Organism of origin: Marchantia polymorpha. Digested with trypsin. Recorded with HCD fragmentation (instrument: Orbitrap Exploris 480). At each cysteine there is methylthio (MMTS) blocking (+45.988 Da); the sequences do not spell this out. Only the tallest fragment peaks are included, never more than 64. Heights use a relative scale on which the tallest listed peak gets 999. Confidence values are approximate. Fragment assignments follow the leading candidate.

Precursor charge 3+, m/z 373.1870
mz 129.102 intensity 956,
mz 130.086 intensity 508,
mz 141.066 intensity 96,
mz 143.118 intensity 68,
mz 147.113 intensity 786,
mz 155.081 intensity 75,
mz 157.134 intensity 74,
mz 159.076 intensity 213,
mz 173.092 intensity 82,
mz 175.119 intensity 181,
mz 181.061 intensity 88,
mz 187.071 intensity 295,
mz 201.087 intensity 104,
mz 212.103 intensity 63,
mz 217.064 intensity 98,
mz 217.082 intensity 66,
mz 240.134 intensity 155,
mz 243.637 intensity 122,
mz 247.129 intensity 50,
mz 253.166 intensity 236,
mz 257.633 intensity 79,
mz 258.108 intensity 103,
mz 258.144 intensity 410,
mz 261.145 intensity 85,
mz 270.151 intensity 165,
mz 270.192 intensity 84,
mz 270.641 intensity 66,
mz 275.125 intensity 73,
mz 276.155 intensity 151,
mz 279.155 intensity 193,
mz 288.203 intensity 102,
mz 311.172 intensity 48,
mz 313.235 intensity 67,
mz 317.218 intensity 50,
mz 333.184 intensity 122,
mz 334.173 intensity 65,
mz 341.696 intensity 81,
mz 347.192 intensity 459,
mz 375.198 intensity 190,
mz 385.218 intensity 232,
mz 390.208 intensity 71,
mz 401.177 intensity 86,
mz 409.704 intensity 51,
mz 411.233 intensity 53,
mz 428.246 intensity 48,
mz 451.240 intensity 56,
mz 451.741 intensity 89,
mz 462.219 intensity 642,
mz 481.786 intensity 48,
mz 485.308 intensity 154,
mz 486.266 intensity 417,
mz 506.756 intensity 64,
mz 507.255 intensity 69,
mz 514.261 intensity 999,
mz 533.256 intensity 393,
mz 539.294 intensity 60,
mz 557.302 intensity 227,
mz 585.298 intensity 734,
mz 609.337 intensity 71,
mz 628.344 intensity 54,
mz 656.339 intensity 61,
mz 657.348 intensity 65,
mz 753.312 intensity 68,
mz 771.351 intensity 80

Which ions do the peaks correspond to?
y1 +K (147.113), y2 +E (276.155), y3 +A (347.192), y4 +D (462.219), y5 +A (533.256), b2 +LR (270.192), b3 +D (385.218), b4 +E (514.261), b4++ (257.633), b5 +A (585.298), b6 +A (656.339), y1-H2O (129.102), y1-NH3 (130.086), y2-H2O (258.144), b2-NH3 (253.166), a4 (486.266), a5 (557.302), a6 (628.344), int AD-CO (159.076), int EA-CO (173.092), int AD (187.071), int EA (201.087), int AAD (258.108), int RDE (401.177)

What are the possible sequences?
LRDEAADAEK
Certainty: very high, 99%
Could also be: none in contention

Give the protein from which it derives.
RCK N-terminal domain-containing protein (MARPO_0055s0072, A0A2R6WVD4), residues 262 to 271.